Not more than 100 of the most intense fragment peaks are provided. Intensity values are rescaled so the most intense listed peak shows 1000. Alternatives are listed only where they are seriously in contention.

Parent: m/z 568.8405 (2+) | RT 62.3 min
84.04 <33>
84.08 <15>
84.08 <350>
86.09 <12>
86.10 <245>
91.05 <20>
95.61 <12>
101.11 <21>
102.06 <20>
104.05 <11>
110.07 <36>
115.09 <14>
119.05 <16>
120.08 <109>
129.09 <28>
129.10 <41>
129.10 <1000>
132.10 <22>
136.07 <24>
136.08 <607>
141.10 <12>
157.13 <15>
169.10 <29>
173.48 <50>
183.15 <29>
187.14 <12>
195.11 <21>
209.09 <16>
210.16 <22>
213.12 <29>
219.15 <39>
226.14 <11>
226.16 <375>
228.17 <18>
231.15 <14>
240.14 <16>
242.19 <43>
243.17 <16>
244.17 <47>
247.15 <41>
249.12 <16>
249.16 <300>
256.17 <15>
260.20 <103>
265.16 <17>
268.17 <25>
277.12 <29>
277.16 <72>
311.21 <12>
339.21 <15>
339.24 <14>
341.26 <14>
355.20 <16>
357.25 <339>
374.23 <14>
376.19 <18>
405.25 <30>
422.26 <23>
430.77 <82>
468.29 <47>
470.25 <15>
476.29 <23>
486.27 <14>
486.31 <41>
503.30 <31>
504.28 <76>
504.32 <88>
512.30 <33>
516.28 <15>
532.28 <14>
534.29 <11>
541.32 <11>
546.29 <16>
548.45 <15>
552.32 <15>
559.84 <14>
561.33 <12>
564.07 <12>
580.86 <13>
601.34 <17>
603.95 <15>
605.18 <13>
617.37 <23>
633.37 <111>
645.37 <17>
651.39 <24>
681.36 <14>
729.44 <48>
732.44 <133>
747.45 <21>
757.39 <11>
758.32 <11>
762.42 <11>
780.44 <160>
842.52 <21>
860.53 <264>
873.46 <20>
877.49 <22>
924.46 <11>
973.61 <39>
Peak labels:
- 132.10: y1
- 260.20: y2
- 357.25: y3
- 633.37: y5
- 732.44: y6
- 860.53: y7
- 430.77: y7++
- 973.61: y8
- 277.16: b2
- 405.25: b3
- 504.32: b4
- 651.39: b5
- 780.44: b6
- 877.49: b7
- 503.30: b8++
- 242.19: y2-H2O
- 243.17: y2-NH3
- 339.24: y3-H2O
- 468.29: y4-H2O
- 842.52: y7-H2O
- 422.26: y7-NH3++
- 486.31: b4-H2O
- 762.42: b6-H2O
- 249.16: a2
- 559.84: precursor-H2O++
- 219.15: int(VF-CO)
- 226.16: int(PK)
- 228.17: int(KV)
- 247.15: int(VF)
- 249.12: int(FE-CO)
- 277.12: int(FE)
- 341.26: int(LKV)
- 355.20: int(EPK)
- 376.19: int(VFE)
- 504.28: int(KVFE)
- 84.04: immonium E-H2O
- 84.08: immonium K-NH3
- 86.10: immonium L/I
- 101.11: immonium K
- 102.06: immonium E
- 120.08: immonium F
- 136.08: immonium Y
Match: YLKVFEPKL (confident, 99%)
Molecular formula: C57H89N11O13 | Backbone bonds with an ion: 8 of 8 | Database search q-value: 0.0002 | Species: Homo sapiens | Precursor neutral mass: 1135.666 Da

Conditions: The sample comes from Homo sapiens. Experimental condition: run type: fraction series; strain: SK-N-MC expressing HLA-A*02:01; material: cells; health: Ewing sarcoma; treatment: interferon gamma; dose: 100 IU/mL; time: 24 h; extract: HLA class I peptides (bb7.2 immunoprecipitation); fraction: 5. Measurement was carried out with no protease digestion. MS2 spectra: HCD, acquired on Orbitrap Fusion.